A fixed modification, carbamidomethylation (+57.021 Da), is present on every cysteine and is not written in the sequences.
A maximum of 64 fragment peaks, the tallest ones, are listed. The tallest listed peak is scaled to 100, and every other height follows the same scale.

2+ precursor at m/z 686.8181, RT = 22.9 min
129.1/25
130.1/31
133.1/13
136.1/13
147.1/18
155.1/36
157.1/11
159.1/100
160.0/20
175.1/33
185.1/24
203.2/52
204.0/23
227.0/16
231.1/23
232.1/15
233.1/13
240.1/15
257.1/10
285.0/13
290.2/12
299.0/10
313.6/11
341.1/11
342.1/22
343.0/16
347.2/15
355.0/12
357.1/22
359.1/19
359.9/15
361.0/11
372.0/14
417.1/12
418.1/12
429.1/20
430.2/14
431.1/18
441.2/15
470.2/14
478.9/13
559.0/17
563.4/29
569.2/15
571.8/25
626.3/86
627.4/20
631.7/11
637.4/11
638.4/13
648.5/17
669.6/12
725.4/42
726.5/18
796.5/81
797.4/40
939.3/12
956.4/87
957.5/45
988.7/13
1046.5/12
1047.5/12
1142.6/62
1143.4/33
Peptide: VMWCAVGQHER (confidence 99%)
Modifications: only the fixed ones
Monoisotopic mass: 1371.6176 Da
Error: +2.9 ppm
Share of listed intensity explained: 56%
Bond coverage: 9 of 10
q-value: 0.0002
Peak identities:
- y1-H2O, 157.1
- W immonium, 159.1
- y1, 175.1
- a2, 203.2
- b2, 231.1
- y5^2+, 313.6
- b3, 417.1
- y3, 441.2
- y8^2+, 478.9
- y4, 569.2
- y9^2+, 571.8
- y5, 626.3
- y5 M+1, 627.4
- y10^2+, 637.4
- b5, 648.5
- y6, 725.4
- y6 M+1, 726.5
- y7, 796.5
- y7 M+1, 797.4
- y8, 956.4
- y8 M+1, 957.5
- y9, 1142.6
- y9 M+1, 1143.4

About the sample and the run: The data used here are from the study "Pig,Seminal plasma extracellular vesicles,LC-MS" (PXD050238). The sample comes from Sus scrofa domesticus. Conditions of this sample: strain: Yorkshire; material: seminal plasma extracellular vesicles; extract: ultracentrifugation-isolated vesicles, urea lysis, FASP trypsin digest. Proteins were subjected to digestion with trypsin. Fragmentation: HCD; instrument: Orbitrap Fusion. Fragment masses are of low resolution, good to about 0.5 m/z.